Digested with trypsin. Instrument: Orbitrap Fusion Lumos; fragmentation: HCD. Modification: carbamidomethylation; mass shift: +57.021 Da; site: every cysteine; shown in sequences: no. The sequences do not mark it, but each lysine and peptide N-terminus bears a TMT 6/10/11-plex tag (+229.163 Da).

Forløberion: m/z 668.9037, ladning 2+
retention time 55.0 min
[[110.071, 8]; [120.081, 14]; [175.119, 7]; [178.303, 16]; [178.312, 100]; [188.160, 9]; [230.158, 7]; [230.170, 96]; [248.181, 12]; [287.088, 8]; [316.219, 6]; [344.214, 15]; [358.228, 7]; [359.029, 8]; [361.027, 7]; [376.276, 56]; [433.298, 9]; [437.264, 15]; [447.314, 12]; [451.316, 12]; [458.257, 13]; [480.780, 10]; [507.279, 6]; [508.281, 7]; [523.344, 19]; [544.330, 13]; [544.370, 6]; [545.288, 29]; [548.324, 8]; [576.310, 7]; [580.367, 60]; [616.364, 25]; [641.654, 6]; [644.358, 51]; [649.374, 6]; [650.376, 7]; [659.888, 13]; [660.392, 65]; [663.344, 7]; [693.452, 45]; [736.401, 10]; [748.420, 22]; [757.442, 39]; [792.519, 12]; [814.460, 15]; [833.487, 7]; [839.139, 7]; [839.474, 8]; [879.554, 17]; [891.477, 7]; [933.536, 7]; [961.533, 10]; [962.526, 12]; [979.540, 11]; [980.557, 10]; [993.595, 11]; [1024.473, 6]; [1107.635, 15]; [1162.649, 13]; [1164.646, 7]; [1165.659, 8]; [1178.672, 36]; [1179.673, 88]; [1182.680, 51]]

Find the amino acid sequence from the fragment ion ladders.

For the precursor at m/z 668.9037 in charge state 2+, the neutral mass is 1335.793 Da.

y ions, from the C-terminus, starting at water plus a proton (19.018):
y1 376.276: +357.258 = K(+229.16)
y2 523.344: +147.068 = F
y3 580.367: +57.023 = G
y4 693.452: +113.085 = L/I
y5 792.519: +99.067 = V
y6 879.554: +87.035 = S
y7 993.595: +114.041 = N
Interval from the last y ion to the full peptide (MH+): 343.21 = N with the terminal +229.16

b-ion series, N-terminus onward, starting at 1.007 (a proton):
b1 344.214: +343.207 = N with the terminal +229.16
b2 458.257: +114.043 = N
b3 545.288: +87.031 = S
b4 644.358: +99.070 = V
b5 757.442: +113.084 = L/I
b6 814.460: +57.018 = G
b7 961.533: +147.073 = F
The gap from the last b ion to the whole peptide (MH+, less water) is 357.26, which corresponds to K(+229.16)

The match is the peptide NNSVIGFK. Its calculated mass is 1335.792 Da. Telling L from I takes more than these masses.

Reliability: very high, 99%
Annotated peaks: 120.081 (imm F) | 230.170 (cleaved tag) | 316.219 (a1) | 344.214 (b1) | 376.276 (y1) | 458.257 (b2) | 523.344 (y2) | 545.288 (b3) | 580.367 (y3) | 616.364 (a4) | 644.358 (b4) | 660.392 (precursor-NH3++) | 693.452 (y4) | 757.442 (b5) | 792.519 (y5) | 814.460 (b6) | 879.554 (y6) | 933.536 (a7) | 961.533 (b7) | 993.595 (y7)